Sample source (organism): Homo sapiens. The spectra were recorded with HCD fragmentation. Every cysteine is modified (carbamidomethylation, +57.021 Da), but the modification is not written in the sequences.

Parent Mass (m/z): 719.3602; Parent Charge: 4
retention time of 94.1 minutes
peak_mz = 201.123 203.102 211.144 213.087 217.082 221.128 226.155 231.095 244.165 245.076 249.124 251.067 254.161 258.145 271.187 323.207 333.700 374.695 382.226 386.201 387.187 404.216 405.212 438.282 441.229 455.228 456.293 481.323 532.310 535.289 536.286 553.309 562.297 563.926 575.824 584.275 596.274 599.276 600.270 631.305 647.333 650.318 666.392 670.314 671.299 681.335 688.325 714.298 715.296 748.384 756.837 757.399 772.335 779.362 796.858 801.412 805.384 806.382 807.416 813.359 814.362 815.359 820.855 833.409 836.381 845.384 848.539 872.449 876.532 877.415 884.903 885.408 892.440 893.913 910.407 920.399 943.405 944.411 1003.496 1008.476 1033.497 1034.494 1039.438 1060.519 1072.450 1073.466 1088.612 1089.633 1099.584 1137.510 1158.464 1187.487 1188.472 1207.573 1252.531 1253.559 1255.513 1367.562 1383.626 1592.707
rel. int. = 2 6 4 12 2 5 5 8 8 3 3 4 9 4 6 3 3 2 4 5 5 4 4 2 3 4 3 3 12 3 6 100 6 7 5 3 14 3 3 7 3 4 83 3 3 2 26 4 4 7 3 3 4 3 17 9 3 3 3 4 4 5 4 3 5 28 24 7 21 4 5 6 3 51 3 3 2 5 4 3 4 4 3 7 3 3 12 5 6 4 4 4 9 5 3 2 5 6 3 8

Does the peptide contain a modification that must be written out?
Negative.

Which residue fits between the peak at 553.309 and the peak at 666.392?
For a gap of 113.083, the match is leucine or isoleucine (L/I), with residue mass 113.084.

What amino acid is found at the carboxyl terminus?
Lysine, written K.

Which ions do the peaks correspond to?
404.216 y3; 532.310 y4; 647.333 y5; 748.384 y6; 374.695 y6++; 877.415 y7; 1008.476 y8; 1137.510 y9; 1252.531 y10; 1367.562 y11; 1592.707 y13; 796.858 y13++; 845.384 y14++; 563.926 y14+++; 893.913 y15++; 596.274 y15+++; 438.282 b4; 553.309 b5; 666.392 b6; 333.700 b6++; 382.226 b7++; 876.532 b8; 1088.612 b10; 258.145 y2-H2O; 386.201 y3-H2O; 387.187 y3-NH3; 836.381 y14-H2O++; 884.903 y15-H2O++; 885.408 y15-NH3++; 536.286 b5-NH3; 848.539 a8; 203.102 ET-CO internal; 211.144 PL internal; 213.087 PD internal; 217.082 TD internal; 226.155 PK internal; 231.095 ET internal; 245.076 DE internal; 323.207 PPK internal; 535.289 PPPKD internal; 650.318 PPPKDD internal

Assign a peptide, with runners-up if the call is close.
RAPLDIPIPDPPPKDDEMETDKQEK, 99%

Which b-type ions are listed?
b4, b5, b6, b7, b8 and b10.

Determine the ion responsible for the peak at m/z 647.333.
The signal at m/z 647.333 corresponds to y5, namely the last 5 residues (DKQEK), charge 1+.

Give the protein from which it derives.
Proteasome activator complex subunit 2 (PSME2, Q9UL46), residues 61 to 85.